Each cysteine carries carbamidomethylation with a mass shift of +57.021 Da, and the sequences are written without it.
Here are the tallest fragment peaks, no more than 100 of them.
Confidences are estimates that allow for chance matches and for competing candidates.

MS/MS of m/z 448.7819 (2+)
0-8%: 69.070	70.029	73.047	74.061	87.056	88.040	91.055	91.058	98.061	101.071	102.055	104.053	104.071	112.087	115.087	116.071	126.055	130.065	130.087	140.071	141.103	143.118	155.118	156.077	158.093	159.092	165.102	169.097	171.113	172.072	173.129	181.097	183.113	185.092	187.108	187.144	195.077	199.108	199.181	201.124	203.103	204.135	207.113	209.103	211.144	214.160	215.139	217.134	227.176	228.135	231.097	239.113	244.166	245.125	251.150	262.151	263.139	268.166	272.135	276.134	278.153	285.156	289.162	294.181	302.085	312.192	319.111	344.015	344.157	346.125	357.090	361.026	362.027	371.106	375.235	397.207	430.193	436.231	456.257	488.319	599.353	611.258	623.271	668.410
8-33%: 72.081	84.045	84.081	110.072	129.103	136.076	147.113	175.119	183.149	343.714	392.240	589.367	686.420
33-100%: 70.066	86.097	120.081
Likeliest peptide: IPPTIISR
How sure: confident
PTMs: none; Formula: C41H73N11O11; Precursor mass error: +0.2 ppm; Share of listed intensity explained: 48%; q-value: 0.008; Neutral mass: 895.549 Da
Peak labels:
ion	m/z
imm P	70.066
imm T	74.061
imm L/I	86.097
imm R-NH3	112.087
y_1-NH3	158.093
int(PT-CO)	171.113
int(IS-CO)	173.129
y_1	175.119
int(PT-H2O)	181.097
int(IS-H2O)	183.113
a_2	183.149
int(TI-CO)	187.144
int(PT)	199.108
int(II-CO)	199.181
int(IS)	201.124
b_2	211.144
int(TI)	215.139
int(II)	227.176
y_2-NH3	245.125
y_2	262.151
int(PTI-H2O)	294.181
int(PTI)	312.192
y_6^2	343.714
y_3	375.235
y_7^2	392.240
y_4	488.319
y_5	589.367
y_6-H2O	668.410
y_6	686.420

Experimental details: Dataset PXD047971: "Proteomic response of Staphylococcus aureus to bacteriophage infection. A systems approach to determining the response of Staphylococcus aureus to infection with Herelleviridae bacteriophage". Species sampled: Staphylococcus aureus. For digestion, trypsin was used. The spectra were recorded on Q Exactive HF.